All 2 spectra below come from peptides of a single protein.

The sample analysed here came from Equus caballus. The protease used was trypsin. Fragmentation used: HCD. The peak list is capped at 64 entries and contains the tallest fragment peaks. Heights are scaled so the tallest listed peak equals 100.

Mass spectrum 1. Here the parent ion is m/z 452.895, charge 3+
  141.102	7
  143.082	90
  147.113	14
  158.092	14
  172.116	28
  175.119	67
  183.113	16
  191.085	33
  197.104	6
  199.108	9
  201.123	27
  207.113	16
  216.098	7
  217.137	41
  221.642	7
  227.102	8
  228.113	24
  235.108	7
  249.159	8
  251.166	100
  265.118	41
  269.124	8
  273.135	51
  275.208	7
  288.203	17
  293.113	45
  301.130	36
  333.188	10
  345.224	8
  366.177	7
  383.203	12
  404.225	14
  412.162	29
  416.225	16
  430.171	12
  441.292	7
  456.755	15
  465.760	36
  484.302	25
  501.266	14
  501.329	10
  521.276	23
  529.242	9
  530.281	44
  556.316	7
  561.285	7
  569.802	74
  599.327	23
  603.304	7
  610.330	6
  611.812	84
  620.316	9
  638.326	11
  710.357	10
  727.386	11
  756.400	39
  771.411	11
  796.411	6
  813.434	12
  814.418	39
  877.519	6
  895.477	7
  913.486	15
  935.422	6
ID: SMPERPASPASAR
Assignment confidence: high, 99%
Identified fragments: 569.802 -> y11²⁺ | 175.119 -> y1 | 756.400 -> y8 | 191.085 -> a2 | 521.276 -> y10²⁺ | 456.755 -> y9²⁺ | 404.225 -> y4 | 158.092 -> y1-NH3 | 383.203 -> internal PER | 638.326 -> internal PERPAS | 333.188 -> y3 | 895.477 -> y9-NH3 | 561.285 -> y11-NH3²⁺

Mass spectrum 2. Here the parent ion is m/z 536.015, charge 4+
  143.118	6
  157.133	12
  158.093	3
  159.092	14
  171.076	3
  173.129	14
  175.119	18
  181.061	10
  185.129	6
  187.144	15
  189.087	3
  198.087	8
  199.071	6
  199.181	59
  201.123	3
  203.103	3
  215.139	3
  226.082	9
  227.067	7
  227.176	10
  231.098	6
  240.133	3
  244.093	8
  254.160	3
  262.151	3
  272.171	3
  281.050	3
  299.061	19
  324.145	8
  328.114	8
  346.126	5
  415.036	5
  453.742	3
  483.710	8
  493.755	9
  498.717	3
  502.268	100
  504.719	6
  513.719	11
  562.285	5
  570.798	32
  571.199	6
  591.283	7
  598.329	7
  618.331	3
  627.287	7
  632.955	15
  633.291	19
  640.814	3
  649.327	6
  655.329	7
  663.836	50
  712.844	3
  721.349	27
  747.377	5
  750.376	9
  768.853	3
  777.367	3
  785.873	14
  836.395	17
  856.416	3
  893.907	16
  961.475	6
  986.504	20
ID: LIQDTEDWHPRTGTTQSR
Assignment confidence: high, 99%
Identified fragments: 502.268 -> y9²⁺ | 199.181 -> a2 | 663.836 -> y11²⁺ | 570.798 -> y10²⁺ | 721.349 -> y12²⁺ | 986.504 -> y9-NH3 | 175.119 -> y1 | 836.395 -> y14²⁺ | 893.907 -> y15²⁺ | 785.873 -> y13²⁺ | 159.092 -> Imm-W | 227.176 -> b2 | 493.755 -> y9-NH3²⁺ | 750.376 -> y7 | 328.114 -> internal DTE-H2O | 324.145 -> internal WH | 244.093 -> internal QD | 655.329 -> y11-NH3²⁺ | 649.327 -> y6 | 231.098 -> internal TE | 346.126 -> internal DTE | 562.285 -> y10-NH3²⁺ | 158.093 -> y1-NH3 | 712.844 -> y12-NH3²⁺ | 453.742 -> y8²⁺ | 203.103 -> internal TT | 262.151 -> y2 | 254.160 -> internal PR

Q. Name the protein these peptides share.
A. PDZ and LIM domain 5 (PDLIM5, A0A5F5PHG7).

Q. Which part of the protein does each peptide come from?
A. LIQDTEDWHPRTGTTQSR (161-178), SMPERPASPASAR (354-366).

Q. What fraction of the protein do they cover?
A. The peptides include 31 of the 625 residues of the protein (5%).